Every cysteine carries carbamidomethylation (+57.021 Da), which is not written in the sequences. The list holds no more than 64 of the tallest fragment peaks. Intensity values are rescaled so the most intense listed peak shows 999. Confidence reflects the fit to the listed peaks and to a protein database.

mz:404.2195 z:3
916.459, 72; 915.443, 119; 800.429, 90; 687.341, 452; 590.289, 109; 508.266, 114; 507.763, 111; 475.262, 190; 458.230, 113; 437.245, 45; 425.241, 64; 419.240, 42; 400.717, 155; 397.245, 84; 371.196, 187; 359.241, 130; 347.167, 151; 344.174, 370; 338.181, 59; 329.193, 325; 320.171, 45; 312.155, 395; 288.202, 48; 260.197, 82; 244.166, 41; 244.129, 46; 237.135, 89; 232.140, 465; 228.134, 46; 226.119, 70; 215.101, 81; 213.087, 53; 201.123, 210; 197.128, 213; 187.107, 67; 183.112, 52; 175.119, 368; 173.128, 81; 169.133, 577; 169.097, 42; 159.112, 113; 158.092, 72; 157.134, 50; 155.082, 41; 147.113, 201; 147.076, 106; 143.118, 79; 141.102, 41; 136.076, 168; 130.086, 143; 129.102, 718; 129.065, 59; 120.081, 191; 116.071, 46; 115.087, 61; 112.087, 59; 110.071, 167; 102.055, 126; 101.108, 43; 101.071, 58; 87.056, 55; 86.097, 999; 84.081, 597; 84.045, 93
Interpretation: VPVDLPDRSGR
Probability correct: 90%
Calculated mass: 1209.6466 Da | Matched intensity: 46% | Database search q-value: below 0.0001 | Protein match: AAA+ ATPase domain-containing protein (PANT1444_LOCUS8051, A0A7S0HLB4) | Protein's organism: Phaeocystis antarctica | Observed mass: 1209.637 Da
Assigned peaks: {"86.097": "imm L/I", "112.087": "imm R-NH3", "158.092": "y1-NH3", "169.133": "a2", "175.119": "y1", "197.128": "b2", "232.140": "y2", "344.174": "y6++", "371.196": "y10+++", "400.717": "y7++", "458.230": "y8++", "475.262": "y4", "507.763": "y9++", "508.266": "y9++ iso1", "590.289": "y5", "687.341": "y6", "800.429": "y7", "915.443": "y8"}

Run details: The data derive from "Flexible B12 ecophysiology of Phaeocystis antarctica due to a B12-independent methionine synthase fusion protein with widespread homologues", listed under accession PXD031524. Source species: Phaeocystis antarctica. Digestion was done with trypsin. Data were collected on Q Exactive.